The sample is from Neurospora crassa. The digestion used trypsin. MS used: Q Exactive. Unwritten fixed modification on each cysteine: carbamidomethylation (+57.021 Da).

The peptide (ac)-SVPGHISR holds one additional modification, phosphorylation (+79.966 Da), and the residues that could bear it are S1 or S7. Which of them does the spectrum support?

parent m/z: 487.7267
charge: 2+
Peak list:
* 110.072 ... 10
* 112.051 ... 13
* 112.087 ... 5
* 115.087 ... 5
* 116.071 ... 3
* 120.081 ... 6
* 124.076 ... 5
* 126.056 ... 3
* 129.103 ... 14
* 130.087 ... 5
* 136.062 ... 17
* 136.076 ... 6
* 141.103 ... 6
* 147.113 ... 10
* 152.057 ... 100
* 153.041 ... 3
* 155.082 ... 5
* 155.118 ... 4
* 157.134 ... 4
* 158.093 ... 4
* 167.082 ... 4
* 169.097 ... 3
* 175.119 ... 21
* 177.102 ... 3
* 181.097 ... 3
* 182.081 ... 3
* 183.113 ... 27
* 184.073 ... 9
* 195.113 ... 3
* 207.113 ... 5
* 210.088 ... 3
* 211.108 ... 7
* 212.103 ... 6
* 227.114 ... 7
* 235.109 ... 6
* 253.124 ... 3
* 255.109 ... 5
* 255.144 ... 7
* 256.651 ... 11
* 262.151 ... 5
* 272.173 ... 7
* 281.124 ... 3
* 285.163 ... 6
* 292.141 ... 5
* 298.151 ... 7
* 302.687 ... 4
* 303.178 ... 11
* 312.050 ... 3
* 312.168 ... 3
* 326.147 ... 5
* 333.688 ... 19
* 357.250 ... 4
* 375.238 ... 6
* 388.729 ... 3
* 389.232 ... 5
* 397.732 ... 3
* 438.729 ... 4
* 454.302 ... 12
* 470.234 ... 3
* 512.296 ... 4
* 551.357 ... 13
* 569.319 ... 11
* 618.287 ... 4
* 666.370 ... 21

Ion evidence (y4²⁺ at 256.651, y6²⁺ at 333.688 and y6 at 666.370) fits S1, not S7. Answer: S1 ((ac)-S(ph)VPGHISR).

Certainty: 99%
Interpreted peaks:
110.07,H immonium
112.09,R-NH3 immonium
158.09,y1-NH3
175.12,y1
211.11,b2-H3PO4
256.65,y4²⁺
262.15,y2
285.16,y5²⁺
292.14,int PGH
333.69,y6²⁺
375.24,y3
512.30,y4
569.32,y5
666.37,y6